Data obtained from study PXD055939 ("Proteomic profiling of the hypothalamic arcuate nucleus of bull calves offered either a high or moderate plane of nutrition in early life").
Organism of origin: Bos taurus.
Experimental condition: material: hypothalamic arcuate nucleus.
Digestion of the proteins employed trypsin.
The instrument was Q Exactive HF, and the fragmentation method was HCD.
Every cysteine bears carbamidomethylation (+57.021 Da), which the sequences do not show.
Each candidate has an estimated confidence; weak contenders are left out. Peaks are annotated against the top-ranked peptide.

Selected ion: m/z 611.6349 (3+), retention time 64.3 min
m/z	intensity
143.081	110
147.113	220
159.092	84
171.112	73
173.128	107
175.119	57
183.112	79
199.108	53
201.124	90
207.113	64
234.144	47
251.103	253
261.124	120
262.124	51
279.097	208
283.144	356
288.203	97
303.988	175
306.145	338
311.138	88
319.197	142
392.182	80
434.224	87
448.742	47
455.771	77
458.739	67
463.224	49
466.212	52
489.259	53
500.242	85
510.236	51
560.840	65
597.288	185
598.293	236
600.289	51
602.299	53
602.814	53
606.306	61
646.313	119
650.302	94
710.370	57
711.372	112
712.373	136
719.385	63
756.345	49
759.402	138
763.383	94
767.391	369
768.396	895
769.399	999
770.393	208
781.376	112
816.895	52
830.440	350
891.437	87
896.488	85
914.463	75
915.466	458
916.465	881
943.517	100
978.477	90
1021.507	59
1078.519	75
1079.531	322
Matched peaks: y1+ (147.11), y2+ (234.14), y4+ (434.22), y6+ (650.30), y7+ (763.38), y9+ (891.44), y10+ (978.48), b7+ (756.35)
Candidates, best first:
  AQAELENVSGALSEAESK 0.90
Mods: none
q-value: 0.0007
Protein match: Myosin heavy chain 14 (MYH14, A0AAA9S4Q7)
Protein's organism: Bos taurus
Precursor neutral mass: 1831.883 Da
Residues whose order the peaks leave open: A1-N7, G10-A11, S13-E14, A15-E16
Probable co-eluting peptide: AAYFGIYDTAK (2+), giving b2+ (143.08), b3+ (306.15), y3+ (319.20), b5+ (510.24), y5+ (597.29), y6+ (710.37), y7+ (767.39), y8+ (914.46)